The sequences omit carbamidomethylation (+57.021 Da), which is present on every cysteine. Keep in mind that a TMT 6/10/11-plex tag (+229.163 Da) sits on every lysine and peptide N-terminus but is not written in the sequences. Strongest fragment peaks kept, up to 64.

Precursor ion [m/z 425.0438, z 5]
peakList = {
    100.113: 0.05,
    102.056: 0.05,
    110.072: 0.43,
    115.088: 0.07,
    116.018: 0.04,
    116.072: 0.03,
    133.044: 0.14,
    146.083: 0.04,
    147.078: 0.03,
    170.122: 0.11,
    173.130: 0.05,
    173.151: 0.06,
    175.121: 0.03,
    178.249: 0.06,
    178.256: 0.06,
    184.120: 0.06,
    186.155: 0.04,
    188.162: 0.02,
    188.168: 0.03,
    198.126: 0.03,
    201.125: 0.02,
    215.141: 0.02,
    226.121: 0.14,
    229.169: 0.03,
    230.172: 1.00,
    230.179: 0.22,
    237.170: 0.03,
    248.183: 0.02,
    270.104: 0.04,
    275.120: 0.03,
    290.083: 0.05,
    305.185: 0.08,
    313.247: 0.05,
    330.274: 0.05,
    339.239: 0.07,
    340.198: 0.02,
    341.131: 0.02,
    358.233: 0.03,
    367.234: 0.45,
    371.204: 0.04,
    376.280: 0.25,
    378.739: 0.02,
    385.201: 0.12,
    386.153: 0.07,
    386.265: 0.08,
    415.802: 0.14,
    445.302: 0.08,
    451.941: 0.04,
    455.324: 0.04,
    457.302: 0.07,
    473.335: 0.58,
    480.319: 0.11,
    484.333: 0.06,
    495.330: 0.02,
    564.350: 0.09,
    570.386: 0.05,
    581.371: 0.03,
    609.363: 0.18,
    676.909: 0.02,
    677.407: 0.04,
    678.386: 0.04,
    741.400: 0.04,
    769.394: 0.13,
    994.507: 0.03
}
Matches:
1. HIECPQCHKPK - 99%
PTMs: only the fixed ones
Precursor mass error: +11.0 ppm
Matched intensity: 72%
Protein: Large ribosomal subunit protein bL32 (rpmF, Q24U37)
Position in protein: 27-37
Taxon: Desulfitobacterium hafniense
Specificity: one end was not made by the enzyme
Order not shown by the fragments: P5-Q6
Annotated peaks: 102.056 is immonium E, 110.072 is immonium H, 133.044 is immonium C(cam), 184.120 is b1²⁺, 198.126 is internal PQ-CO, 226.121 is internal PQ, 230.172 is whole tag, 237.170 is y2²⁺, 290.083 is internal EC, 305.185 is b3²⁺, 339.239 is a1, 367.234 is b1, 376.280 is y1, 385.201 is b4²⁺, 386.153 is internal CPQ, 415.802 is y3²⁺, 455.324 is y2-H2O, 473.335 is y2, 480.319 is b2, 484.333 is y4²⁺, 495.330 is internal HK, 564.350 is y5²⁺, 581.371 is a3, 609.363 is b3, 676.909 is y7²⁺, 741.400 is a4, 769.394 is b4, 994.507 is b6

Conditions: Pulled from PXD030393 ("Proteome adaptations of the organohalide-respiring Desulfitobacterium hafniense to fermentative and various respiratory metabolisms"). Sample: Desulfitobacterium hafniense DCB-2. Sample conditions: strain: DCB-2; material: cells; extract: OFF-Gel peptide fraction; fraction: 11. Digestion of the proteins employed trypsin. Precursors were fragmented using HCD; instrument: Orbitrap Fusion Lumos.